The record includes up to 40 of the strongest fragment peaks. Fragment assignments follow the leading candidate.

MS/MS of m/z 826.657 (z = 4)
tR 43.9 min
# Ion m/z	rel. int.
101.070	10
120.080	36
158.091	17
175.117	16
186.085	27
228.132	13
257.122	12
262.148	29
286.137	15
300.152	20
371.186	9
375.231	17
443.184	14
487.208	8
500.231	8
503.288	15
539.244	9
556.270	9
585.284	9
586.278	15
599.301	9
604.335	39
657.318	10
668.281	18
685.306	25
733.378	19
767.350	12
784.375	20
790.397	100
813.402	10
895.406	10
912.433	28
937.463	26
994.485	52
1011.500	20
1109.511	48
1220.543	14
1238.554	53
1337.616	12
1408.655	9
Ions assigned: immonium Q 101.070; immonium F 120.080; a2 158.091; y1 175.117; b2 186.085; internal VQ 228.132; b3 257.122; y2 262.148; internal DVA 286.137; internal GEL 300.152; internal AGEL 371.186; y3 375.231; b5 443.184; y4 503.288; b6-NH3 539.244; b6 556.270; y5 604.335; a7 657.318; b7-NH3 668.281; b7 685.306; y6 733.378; b8-NH3 767.350; b8 784.375; y7 790.397; b9-NH3 895.406; b9 912.433; y8 937.463; y9 994.485; b10 1011.500; y10 1109.511; y11-H2O 1220.543; y11 1238.554; y12 1337.616; y13 1408.655
Peptide: NAAGELEVQVGSQVDVALDAVEDGFGETQLSR
Assignment confidence: 99%
Not ruled out: -
Theoretical neutral mass: 3302.5903 Da
Backbone bonds with an ion: 21 of 31
From protein: 30S ribosomal protein S1 (VC_1915, Q9KQT3)
Position in protein: 55-86
Protein's organism: Vibrio cholerae
Neutral mass: 3302.599 Da
Order not fixed by the main ion series: N1-A2, G4-E5, G11-D19

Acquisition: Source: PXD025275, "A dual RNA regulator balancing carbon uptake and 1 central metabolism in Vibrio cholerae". Derived from Vibrio cholerae O1 biovar El Tor str. N16961. Co-immunoprecipitation proteomics to identify proteins binding the small protein VcdP in Vibrio cholerae. Wild-type cells carrying an empty vector control or a SPA-tagged VcdP over-expression plasmid were pulled down with anti-FLAG antibody, in three replicates each. The peptides result from digestion with trypsin. MS2 spectra: HCD, acquired on Q Exactive Plus.